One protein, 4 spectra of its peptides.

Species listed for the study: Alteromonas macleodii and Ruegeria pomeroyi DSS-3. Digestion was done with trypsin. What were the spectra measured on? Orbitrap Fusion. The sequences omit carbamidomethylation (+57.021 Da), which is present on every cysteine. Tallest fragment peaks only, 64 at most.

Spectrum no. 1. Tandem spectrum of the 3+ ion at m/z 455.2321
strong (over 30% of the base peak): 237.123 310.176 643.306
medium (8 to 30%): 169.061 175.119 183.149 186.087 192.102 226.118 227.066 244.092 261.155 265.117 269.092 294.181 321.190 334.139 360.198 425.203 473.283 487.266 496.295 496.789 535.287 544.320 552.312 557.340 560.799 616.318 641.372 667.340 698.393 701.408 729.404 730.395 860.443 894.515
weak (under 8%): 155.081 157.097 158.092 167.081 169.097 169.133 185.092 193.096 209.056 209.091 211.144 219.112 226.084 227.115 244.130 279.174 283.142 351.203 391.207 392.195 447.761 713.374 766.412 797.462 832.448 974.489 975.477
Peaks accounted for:
261.155 → y2 +NK
392.195 → y3 +M
730.395 → y6 +PQL
487.266 → y8²⁺ +SR
560.799 → y9²⁺ +F
244.092 → b2 +DQ
244.130 → y2-NH3
616.318 → y5-NH3
226.084 → b2-H2O
227.066 → b2-NH3
Interpretation: DQFSRPQLMNK, probability 99%
Probable second peptide in the scan: ANPSPPVGPALGQR/3 at m/z 454.25, with y1 175.119, b2 186.087, y3 360.198, y4 473.283, y5 544.320, y6 641.372, y7 698.393, y8 797.462, y9 894.515

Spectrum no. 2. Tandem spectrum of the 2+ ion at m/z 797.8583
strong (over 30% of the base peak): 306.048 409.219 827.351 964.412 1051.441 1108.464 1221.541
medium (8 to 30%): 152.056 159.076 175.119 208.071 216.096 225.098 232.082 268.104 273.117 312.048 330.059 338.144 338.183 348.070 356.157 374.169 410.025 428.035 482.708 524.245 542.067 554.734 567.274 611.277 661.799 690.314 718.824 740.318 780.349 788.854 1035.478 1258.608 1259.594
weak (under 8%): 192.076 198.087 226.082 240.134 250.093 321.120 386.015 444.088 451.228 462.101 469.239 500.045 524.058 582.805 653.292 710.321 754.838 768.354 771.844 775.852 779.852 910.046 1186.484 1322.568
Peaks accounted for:
175.119 → y1 +R
338.183 → y2 +Y
409.219 → y3 +A
524.245 → y4 +D
653.292 → y5 +E
740.318 → y6 +S
827.351 → y7 +S
964.412 → y8 +H
482.708 → y8²⁺
1051.441 → y9 +S
1108.464 → y10 +G
554.734 → y10²⁺
1221.541 → y11 +L
611.277 → y11²⁺
661.799 → y12²⁺ +T
690.314 → y13²⁺ +G
718.824 → y14²⁺ +G
159.076 → b2 +SA
216.096 → b3 +G
273.117 → b4 +G
374.169 → b5 +T
768.354 → b9
1186.484 → b13
710.321 → y14-NH3²⁺
198.087 → b3-H2O
356.157 → b5-H2O
469.239 → b6-H2O
788.854 → parent-H2O²⁺
225.098 → internal-SH
Interpretation: SAGGTLGSHSSEDAYR, probability 99%

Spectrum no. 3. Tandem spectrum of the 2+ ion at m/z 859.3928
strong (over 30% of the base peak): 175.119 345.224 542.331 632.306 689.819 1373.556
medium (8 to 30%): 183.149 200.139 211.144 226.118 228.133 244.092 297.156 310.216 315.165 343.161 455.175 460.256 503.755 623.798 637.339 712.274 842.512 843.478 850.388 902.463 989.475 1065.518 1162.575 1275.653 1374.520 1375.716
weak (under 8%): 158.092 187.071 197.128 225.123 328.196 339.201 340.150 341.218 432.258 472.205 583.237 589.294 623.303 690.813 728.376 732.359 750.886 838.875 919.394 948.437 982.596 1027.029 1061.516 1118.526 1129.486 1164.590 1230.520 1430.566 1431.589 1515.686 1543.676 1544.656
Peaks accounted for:
175.119 → y1 +R
345.224 → y3 +GL
460.256 → y4 +D
589.294 → y5 +E
503.755 → y8²⁺ +FNR
632.306 → y10²⁺ +QE
689.819 → y11²⁺ +D
225.123 → b2 +[Gln->pyro-Glu]-QL
340.150 → b3 +D
455.175 → b4 +D
583.237 → b5 +Q
712.274 → b6 +E
1129.486 → b9 +FNR
1373.556 → b11 +ED
1430.566 → b12 +G
1543.676 → b13 +L
158.092 → y1-NH3
328.196 → y3-NH3
728.376 → y6-NH3
989.475 → y8-NH3
1118.526 → y9-NH3
623.303 → y10-H2O²⁺
623.798 → y10-NH3²⁺
197.128 → a2
850.388 → parent-H2O²⁺
244.092 → internal-DQ
472.205 → internal-LDDQ
Interpretation: [Gln->pyro-Glu]-QLDDQEFNREDGLR, probability 99%

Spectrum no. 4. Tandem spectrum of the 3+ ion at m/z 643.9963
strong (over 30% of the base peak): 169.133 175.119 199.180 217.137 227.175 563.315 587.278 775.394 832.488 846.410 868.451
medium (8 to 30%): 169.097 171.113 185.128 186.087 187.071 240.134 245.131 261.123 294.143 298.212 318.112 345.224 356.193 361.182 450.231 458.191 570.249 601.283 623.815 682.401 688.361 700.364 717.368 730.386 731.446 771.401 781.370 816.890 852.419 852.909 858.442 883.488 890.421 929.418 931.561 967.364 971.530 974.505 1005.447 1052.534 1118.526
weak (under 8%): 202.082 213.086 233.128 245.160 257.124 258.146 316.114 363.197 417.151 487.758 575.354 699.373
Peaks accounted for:
175.119 → y1 +R
363.197 → y3 +ST
450.231 → y4 +S
563.315 → y5 +L
775.394 → y7 +PD
890.421 → y8 +D
1005.447 → y9 +D
1118.526 → y10 +L
623.815 → y11²⁺ +K
781.370 → y14²⁺ +ADE
816.890 → y15²⁺ +A
227.175 → b2 +LL
298.212 → b3 +A
199.180 → a2
316.114 → internal-ADE
601.283 → internal-PDLSST
Interpretation: LLAAADEKLDDPDLSSTR, probability 99%

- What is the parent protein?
  Lipoprotein, putative (SPO1320, Q5LTU2, Ruegeria pomeroyi).

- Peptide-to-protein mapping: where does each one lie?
  LLAAADEKLDDPDLSSTR (474-491), SAGGTLGSHSSEDAYR (509-524), DQFSRPQLMNK (626-636), QLDDQEFNREDGLR (639-652).

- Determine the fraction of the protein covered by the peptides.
  Sequence coverage: 59/687 residues, 9%.